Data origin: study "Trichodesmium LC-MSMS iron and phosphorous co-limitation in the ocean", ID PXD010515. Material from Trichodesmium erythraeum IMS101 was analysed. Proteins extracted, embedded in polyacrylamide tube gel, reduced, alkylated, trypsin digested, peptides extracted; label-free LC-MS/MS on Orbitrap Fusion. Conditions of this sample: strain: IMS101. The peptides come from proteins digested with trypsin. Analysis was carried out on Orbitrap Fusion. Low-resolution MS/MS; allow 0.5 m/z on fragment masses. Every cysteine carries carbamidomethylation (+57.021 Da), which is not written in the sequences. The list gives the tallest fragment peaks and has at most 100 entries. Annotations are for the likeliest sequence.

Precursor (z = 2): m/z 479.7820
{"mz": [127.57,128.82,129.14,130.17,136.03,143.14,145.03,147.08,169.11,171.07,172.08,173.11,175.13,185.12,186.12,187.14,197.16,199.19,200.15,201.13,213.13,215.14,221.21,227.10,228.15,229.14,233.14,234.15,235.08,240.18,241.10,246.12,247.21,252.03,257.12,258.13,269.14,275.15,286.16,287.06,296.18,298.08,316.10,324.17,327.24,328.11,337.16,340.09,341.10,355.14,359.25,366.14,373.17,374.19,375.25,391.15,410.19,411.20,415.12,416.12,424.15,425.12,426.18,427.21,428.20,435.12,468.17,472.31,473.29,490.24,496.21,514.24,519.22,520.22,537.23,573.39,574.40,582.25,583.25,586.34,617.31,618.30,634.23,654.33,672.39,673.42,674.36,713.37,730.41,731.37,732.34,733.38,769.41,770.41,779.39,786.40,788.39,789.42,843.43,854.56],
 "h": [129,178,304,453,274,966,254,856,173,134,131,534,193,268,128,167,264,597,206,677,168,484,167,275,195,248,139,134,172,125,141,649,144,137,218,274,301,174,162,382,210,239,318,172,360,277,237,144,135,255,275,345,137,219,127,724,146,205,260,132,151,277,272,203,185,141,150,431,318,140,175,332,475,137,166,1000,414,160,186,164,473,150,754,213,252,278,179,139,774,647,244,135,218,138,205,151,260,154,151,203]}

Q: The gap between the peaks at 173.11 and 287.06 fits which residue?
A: A difference of 113.95 is observed; it matches asparagine (N), residue mass 114.04.

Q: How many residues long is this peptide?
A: The peptide is 9 residues long.

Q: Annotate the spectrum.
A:
* 147.08 = y1 +K
* 246.12 = y2 +V
* 359.25 = y3 +I
* 472.31 = y4 +L
* 573.39 = y5 +T
* 672.39 = y6 +V
* 786.40 = y7 +N
* 843.43 = y8 +G
* 173.11 = b2 +DG
* 287.06 = b3 +N
* 713.37 = b7
* 129.14 = y1-H2O
* 229.14 = y2-NH3
* 769.41 = y7-NH3
* 269.14 = b3-H2O
* 582.25 = b6-H2O
* 583.25 = b6-NH3
* 145.03 = a2
* 574.40 = y5 13C
* 770.41 = y7-NH3 13C

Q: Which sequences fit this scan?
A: DGNVTLIVK (99%)

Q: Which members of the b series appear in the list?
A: b2, b3 and b7.

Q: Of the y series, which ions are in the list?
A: y1, y2, y3, y4, y5, y6, y7 and y8.

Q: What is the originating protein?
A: Mannose-1-phosphate guanylyltransferase (GDP) (Tery_1856, Q114G2), residues 317 to 325.